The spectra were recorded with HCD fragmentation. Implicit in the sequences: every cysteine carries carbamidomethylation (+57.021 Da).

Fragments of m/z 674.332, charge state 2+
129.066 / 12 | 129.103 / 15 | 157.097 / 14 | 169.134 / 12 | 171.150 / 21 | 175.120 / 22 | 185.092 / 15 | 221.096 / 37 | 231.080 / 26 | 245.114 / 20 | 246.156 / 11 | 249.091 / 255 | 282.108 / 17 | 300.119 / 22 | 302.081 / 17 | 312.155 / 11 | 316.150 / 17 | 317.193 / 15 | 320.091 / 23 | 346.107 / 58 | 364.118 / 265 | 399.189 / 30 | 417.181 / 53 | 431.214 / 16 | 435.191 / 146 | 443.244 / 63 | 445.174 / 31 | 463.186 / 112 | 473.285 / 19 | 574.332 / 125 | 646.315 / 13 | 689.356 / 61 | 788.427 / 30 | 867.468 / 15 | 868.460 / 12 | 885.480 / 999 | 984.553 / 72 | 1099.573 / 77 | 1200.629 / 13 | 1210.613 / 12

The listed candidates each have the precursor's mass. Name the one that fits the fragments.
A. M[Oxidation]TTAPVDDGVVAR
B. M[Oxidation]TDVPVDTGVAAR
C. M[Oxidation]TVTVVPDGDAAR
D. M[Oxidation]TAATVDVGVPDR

B
Matched b and y ion counts: 5 for A, 15 for B, 6 for C and 4 for D.

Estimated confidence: 0.99
Assigned peaks:
ion	m/z
y9	885.480
b3	364.118
b2	249.091
a4	435.191
y6	574.332
b4	463.186
y11	1099.573
y10	984.553
y9++	443.244
y7	689.356
b3-H2O	346.107
a2	221.096
b4-H2O	445.174
b4-CH4SO	399.189
y8	788.427
b2-H2O	231.080
b3-CH4SO	300.119
y1	175.120
y5	473.285
int. TDV	316.150
y9-H2O	867.468
y3	317.193
b2-CH4SO	185.092
int. GV-CO	129.103
int. GV	157.097
y12	1200.629
y9-NH3	868.460
int. DVP	312.155
y2	246.156